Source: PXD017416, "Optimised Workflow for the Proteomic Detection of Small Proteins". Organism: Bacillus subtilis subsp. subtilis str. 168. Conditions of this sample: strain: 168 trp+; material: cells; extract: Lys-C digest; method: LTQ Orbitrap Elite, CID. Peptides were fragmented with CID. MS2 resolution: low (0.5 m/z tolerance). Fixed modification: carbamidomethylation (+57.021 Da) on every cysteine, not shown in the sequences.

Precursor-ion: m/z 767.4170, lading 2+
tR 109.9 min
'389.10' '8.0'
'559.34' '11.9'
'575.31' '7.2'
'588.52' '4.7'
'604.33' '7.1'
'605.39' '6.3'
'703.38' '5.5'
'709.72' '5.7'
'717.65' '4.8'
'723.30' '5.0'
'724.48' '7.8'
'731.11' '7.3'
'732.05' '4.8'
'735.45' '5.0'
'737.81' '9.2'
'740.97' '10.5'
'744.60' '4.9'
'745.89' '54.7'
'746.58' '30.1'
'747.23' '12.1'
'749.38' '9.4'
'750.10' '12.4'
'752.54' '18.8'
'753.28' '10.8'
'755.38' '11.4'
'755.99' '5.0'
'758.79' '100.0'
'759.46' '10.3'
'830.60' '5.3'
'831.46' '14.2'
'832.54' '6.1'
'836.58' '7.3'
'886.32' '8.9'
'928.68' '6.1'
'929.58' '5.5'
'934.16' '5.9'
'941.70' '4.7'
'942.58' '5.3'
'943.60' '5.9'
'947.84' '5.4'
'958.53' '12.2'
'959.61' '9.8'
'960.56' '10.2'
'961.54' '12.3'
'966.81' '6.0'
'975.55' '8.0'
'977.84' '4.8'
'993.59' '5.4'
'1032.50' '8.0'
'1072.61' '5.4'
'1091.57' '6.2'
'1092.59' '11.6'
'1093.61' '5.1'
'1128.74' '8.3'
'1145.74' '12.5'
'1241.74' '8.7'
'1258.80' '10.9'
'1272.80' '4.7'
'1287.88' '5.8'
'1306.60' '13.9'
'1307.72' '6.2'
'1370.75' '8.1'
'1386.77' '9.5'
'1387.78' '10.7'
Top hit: [Carbamyl]-VIERFSAEGIIEK
Probability: 70%
Measured neutral mass: 1532.819 Da
What each peak is: 389.10 = y3; 559.34 = y5; 758.79 = p-H2O²⁺; 759.46 = y7; 958.53 = b8-NH3; 993.59 = y9; 1032.50 = b9; 1128.74 = b10-NH3; 1145.74 = b10; 1241.74 = b11-NH3; 1258.80 = b11; 1370.75 = b12-NH3; 1387.78 = b12